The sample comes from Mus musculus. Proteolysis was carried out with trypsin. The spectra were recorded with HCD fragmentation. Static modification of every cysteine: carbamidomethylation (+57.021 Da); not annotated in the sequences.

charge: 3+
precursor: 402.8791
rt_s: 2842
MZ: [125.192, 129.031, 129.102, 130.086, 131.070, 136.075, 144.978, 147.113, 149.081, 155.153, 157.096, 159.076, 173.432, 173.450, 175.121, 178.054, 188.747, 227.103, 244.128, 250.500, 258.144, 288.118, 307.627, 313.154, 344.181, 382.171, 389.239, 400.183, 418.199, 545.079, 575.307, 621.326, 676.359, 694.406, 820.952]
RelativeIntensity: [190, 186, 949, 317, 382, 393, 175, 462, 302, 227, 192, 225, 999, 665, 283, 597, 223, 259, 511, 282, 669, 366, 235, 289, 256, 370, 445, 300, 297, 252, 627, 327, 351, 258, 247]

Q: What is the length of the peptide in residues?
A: Its length is 11 residues.

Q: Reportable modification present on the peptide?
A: None to report.

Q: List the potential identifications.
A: KDSSITGELEK
Certainty: near certain

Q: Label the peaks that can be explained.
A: 129.102 y(1)-H2O, 130.086 y(1)-NH3, 147.113 y(1), 227.103 b(2)-NH3, 244.128 b(2), 258.144 y(2)-H2O, 288.118 int(TGE), 313.154 b(3)-H2O, 389.239 y(3), 400.183 b(4)-H2O, 418.199 b(4), 575.307 y(5), 676.359 y(6)

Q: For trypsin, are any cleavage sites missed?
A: 1; cleavage was missed after K1.

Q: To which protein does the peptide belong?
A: Myosin-11 (Myh11, O08638), residues 206 to 216.